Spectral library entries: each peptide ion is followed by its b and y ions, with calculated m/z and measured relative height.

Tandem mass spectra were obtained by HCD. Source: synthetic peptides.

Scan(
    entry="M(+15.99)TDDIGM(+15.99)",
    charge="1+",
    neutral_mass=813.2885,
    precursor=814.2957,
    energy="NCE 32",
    peak_list=[(166.053, 160, "y(1)"), (223.075, 330, "y(2)"), (249.090, 330, "b(2)"), (336.159, 80, "y(3)"), (364.117, 150, "b(3)"), (479.144, 1000, "b(4)"), (592.228, 120, "b(5)"), (649.250, 50, "b(6)")]
)

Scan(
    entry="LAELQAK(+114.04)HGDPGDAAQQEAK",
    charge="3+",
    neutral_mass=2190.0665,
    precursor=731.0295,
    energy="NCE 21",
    peak_list=[(147.113, 50, "y(1)"), (185.128, 140, "b(2)"), (314.171, 100, "b(3)"), (427.255, 40, "b(4)"), (507.746, 1000, "y(10)^2"), (589.302, 670, "b(10)^2"), (603.310, 40, "y(5)"), (637.828, 50, "b(11)^2"), (662.300, 70, "y(13)^2"), (674.347, 80, "y(6)"), (723.852, 180, "b(13)^2"), (745.384, 120, "y(7)"), (759.371, 80, "b(14)^2"), (783.369, 130, "y(14)^2"), (818.887, 210, "y(15)^2"), (858.919, 70, "b(16)^2"), (882.917, 210, "y(16)^2"), (917.432, 70, "y(9)"), (939.459, 270, "y(17)^2"), (1003.980, 310, "y(18)^2"), (1014.485, 440, "y(10)"), (1039.499, 120, "y(19)^2"), (1177.596, 450, "b(10)")]
)

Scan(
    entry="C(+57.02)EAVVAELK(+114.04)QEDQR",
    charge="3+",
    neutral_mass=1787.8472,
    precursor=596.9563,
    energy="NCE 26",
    peak_list=[(175.119, 120, "y(1)"), (290.081, 610, "b(2)"), (303.178, 680, "y(2)"), (338.156, 50, "y(5)^2"), (361.118, 650, "b(3)"), (418.204, 210, "y(3)"), (459.225, 310, "y(6)^2"), (460.186, 420, "b(4)"), (515.767, 300, "y(7)^2"), (547.247, 440, "y(4)"), (557.782, 50, "b(9)^2"), (559.254, 300, "b(5)"), (580.289, 220, "y(8)^2"), (615.807, 470, "y(9)^2"), (630.292, 160, "b(6)"), (665.341, 730, "y(10)^2"), (675.306, 1000, "y(5)"), (714.876, 320, "y(11)^2"), (743.846, 80, "b(12)^2"), (750.394, 810, "y(12)^2"), (759.334, 320, "b(7)"), (814.916, 120, "y(13)^2"), (872.418, 160, "b(8)"), (917.444, 530, "y(6)"), (1030.528, 190, "y(7)"), (1159.570, 140, "y(8)"), (1230.607, 140, "y(9)")]
)

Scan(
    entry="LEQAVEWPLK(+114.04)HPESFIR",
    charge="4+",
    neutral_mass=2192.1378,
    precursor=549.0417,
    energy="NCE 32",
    peak_list=[(175.119, 60, "y(1)"), (243.134, 100, "b(2)"), (288.203, 20, "y(2)"), (371.193, 80, "b(3)"), (374.703, 130, "y(6)^2"), (435.271, 10, "y(3)"), (442.230, 100, "b(4)"), (443.233, 70, "y(7)^2"), (446.582, 170, "y(10)^3"), (508.609, 10, "y(11)^3"), (522.303, 90, "y(4)"), (541.298, 60, "b(5)"), (564.301, 150, "y(8)^2"), (620.844, 110, "y(9)^2"), (651.346, 60, "y(5)"), (669.370, 1000, "y(10)^2"), (748.399, 390, "y(6)"), (762.410, 190, "y(11)^2"), (826.931, 40, "y(12)^2"), (876.465, 40, "y(13)^2"), (885.458, 240, "y(7)"), (911.984, 10, "y(14)^2"), (1127.596, 40, "y(8)"), (1240.680, 20, "y(9)"), (1337.732, 20, "y(10)")]
)

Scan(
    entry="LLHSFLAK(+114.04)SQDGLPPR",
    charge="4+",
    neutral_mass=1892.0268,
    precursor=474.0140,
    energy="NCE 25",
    peak_list=[(175.119, 80, "y(1)"), (185.116, 150, "y(3)^2"), (227.175, 20, "b(2)"), (272.172, 70, "y(2)"), (356.213, 20, "b(6)^2"), (364.234, 40, "b(3)"), (369.224, 1000, "y(3)"), (451.266, 20, "b(4)"), (452.242, 20, "b(11)^3"), (471.249, 30, "b(12)^3"), (482.309, 20, "y(4)"), (512.801, 20, "b(8)^2"), (539.330, 50, "y(5)"), (556.296, 60, "y(9)^2"), (591.815, 50, "y(10)^2"), (593.988, 10, "y(15)^3"), (598.335, 100, "b(5)"), (620.346, 10, "b(10)^2"), (654.357, 60, "y(6)"), (677.859, 30, "b(11)^2"), (706.370, 220, "b(12)^2"), (711.419, 100, "b(6)"), (762.912, 20, "b(13)^2"), (782.456, 60, "b(7)"), (869.448, 20, "y(8)"), (1024.594, 20, "b(8)")]
)

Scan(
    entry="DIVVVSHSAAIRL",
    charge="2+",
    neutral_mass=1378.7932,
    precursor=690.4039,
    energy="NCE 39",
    peak_list=[(132.102, 10, "y(1)"), (229.118, 1000, "b(2)"), (288.203, 50, "y(2)"), (328.187, 670, "b(3)"), (384.230, 70, "y(7)^2"), (401.287, 20, "y(3)"), (427.255, 130, "b(4)"), (427.746, 80, "y(8)^2"), (472.324, 40, "y(4)"), (477.280, 30, "y(9)^2"), (526.324, 20, "b(5)"), (526.814, 30, "y(10)^2"), (543.361, 90, "y(5)"), (576.348, 10, "y(11)^2"), (613.356, 10, "b(6)"), (630.393, 270, "y(6)"), (750.414, 20, "b(7)"), (767.452, 170, "y(7)"), (837.446, 30, "b(8)"), (854.484, 440, "y(8)"), (953.553, 360, "y(9)"), (1052.621, 230, "y(10)"), (1151.690, 80, "y(11)")]
)

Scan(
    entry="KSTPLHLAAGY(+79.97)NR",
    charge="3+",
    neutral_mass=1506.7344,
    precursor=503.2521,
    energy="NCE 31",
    peak_list=[(175.119, 70, "y(1)"), (216.134, 10, "b(2)"), (289.162, 10, "y(2)"), (317.182, 10, "b(3)"), (330.629, 30, "y(5)^2"), (332.692, 460, "b(6)^2"), (389.235, 130, "b(7)^2"), (424.753, 80, "b(8)^2"), (460.272, 10, "b(9)^2"), (491.219, 280, "y(8)^2"), (527.319, 150, "b(5)"), (532.192, 10, "y(3)"), (547.761, 30, "y(9)^2"), (589.213, 260, "y(4)"), (596.287, 360, "y(10)^2"), (646.811, 170, "y(11)^2"), (660.250, 590, "y(5)"), (664.378, 210, "b(6)"), (690.327, 330, "y(12)^2"), (731.287, 1000, "y(6)"), (844.371, 460, "y(7)"), (981.430, 120, "y(8)"), (1094.514, 40, "y(9)"), (1191.567, 30, "y(10)")]
)

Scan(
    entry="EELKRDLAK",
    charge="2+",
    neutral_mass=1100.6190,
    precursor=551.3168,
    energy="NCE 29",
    peak_list=[(147.113, 890, "y(1)"), (218.150, 830, "y(2)"), (259.092, 190, "b(2)"), (422.274, 850, "y(7)^2"), (442.745, 160, "b(7)^2"), (478.264, 100, "b(8)^2"), (486.795, 610, "y(8)^2"), (843.541, 370, "y(7)"), (884.484, 830, "b(7)"), (955.521, 1000, "b(8)")]
)

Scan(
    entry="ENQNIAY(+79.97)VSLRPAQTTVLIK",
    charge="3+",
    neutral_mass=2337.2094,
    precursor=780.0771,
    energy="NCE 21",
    peak_list=[(147.113, 10, "y(1)"), (244.093, 10, "b(2)"), (372.151, 30, "b(3)"), (485.800, 10, "y(9)^2"), (486.194, 10, "b(4)"), (563.851, 50, "y(10)^2"), (599.278, 60, "b(5)"), (663.909, 60, "y(12)^2"), (684.819, 10, "b(11)^2"), (713.443, 150, "y(13)^2"), (834.958, 240, "y(14)^2"), (870.476, 1000, "y(15)^2"), (927.018, 210, "y(16)^2"), (970.593, 40, "y(9)"), (984.040, 220, "y(17)^2"), (1048.069, 30, "y(18)^2")]
)

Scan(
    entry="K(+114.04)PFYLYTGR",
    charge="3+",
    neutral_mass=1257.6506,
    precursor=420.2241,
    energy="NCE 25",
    peak_list=[(167.098, 20, "y(3)^2"), (175.119, 40, "y(1)"), (232.140, 120, "y(2)"), (248.629, 100, "y(4)^2"), (305.171, 20, "y(5)^2"), (333.188, 630, "y(3)"), (340.198, 70, "b(2)"), (487.266, 180, "b(3)"), (496.251, 1000, "y(4)"), (609.336, 160, "y(5)"), (650.330, 650, "b(4)"), (763.414, 300, "b(5)"), (772.399, 30, "y(6)"), (919.467, 10, "y(7)"), (926.477, 20, "b(6)")]
)

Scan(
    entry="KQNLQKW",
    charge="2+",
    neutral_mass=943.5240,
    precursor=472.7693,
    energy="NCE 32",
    peak_list=[(205.097, 1000, "y(1)"), (257.161, 333, "b(2)"), (333.192, 800, "y(2)"), (371.204, 133, "b(3)"), (461.251, 100, "y(3)"), (484.288, 367, "b(4)"), (612.346, 567, "b(5)"), (688.378, 367, "y(5)"), (740.441, 600, "b(6)"), (816.436, 267, "y(6)")]
)